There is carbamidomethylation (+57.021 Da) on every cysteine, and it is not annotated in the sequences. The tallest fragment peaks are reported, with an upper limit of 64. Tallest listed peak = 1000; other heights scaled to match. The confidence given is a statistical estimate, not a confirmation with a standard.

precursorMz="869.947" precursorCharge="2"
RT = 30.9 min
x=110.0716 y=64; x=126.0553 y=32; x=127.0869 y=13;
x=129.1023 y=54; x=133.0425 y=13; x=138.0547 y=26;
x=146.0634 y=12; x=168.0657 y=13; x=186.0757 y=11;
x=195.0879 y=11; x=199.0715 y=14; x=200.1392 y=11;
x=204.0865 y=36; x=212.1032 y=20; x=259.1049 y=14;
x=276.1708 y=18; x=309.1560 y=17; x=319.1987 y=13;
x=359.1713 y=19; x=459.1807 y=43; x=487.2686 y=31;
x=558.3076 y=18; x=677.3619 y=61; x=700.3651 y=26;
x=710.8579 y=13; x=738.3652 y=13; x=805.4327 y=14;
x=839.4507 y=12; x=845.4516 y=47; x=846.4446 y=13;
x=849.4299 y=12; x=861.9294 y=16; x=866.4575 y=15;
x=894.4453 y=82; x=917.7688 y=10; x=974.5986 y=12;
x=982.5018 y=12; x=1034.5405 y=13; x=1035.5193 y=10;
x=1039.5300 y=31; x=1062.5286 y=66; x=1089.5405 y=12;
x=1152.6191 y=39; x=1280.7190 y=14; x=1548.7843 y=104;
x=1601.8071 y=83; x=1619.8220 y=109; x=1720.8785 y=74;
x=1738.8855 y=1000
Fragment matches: 319.1987 (y_3 +KAT), 677.3619 (y_6 +PNF), 845.4516 (y_8 +PA), 982.5018 (y_9 +H), 1039.5300 (y_10 +G), 1152.6191 (y_11 +I), 1280.7190 (y_12 +K), 805.4327 (y_16²⁺), 459.1807 (b_5), 700.3651 (b_7 +KI), 894.4453 (b_9 +GH), 1062.5286 (b_11 +PA), 710.8579 (b_14²⁺ +PNF), 1548.7843 (b_15 +K), 1619.8220 (b_16 +A), 199.0715 (b_2-H2O), 1601.8071 (b_16-H2O), 1034.5405 (a_11), 1738.8855 (precursor), 259.1049 (internal-SGN), 359.1713 (internal-PNF), 487.2686 (internal-PNFK), 558.3076 (internal-PNFKA), 110.0716 (immonium H)
Leading candidate: (ac)-SSGNAKIGHPAPNFKAT
Chance of being right: 0.99
Backbone bonds with an ion: 10 of 16
Source protein: Peroxiredoxin-1 (PRDX1, Q06830)
Observed mass: 1737.879 Da
Order taken from the database: S2-A5, P10-A11, P12-F14

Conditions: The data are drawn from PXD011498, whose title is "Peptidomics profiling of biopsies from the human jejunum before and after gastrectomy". The analysed material came from Homo sapiens. Experimental condition: material: jejunum biopsy tissue; extract: peptides, guanidine HCl homogenate, acetonitrile precipitation, HLB solid phase extraction, reduced and alkylated. Undigested sample; no protease applied. The experiment used Q Exactive as its mass spectrometer.